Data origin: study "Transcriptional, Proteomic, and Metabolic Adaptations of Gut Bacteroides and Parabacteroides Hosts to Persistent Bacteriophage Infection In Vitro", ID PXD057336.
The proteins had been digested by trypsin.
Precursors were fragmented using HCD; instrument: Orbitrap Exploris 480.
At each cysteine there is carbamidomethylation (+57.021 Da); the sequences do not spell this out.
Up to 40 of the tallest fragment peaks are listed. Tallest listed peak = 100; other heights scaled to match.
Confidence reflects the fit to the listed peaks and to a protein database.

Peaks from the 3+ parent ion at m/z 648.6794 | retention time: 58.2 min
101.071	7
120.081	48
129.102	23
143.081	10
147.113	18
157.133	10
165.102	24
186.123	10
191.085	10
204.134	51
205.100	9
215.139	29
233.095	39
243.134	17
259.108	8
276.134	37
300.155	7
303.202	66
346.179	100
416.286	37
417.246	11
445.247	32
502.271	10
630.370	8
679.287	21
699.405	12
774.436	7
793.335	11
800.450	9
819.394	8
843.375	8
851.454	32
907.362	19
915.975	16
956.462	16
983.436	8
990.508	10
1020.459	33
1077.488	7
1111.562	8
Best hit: IEGAQVEKVTDTN[+0.9840]GLAAVK (confidence 0.75)
Measured neutral mass: 1943.016 Da
Matched peaks: immonium Q 101.071, y1-H2O 129.102, y1 147.113, a2 215.139, b2 243.134, b3 300.155, y8 774.436, y17++ 851.454, y18++ 915.975, y10 990.508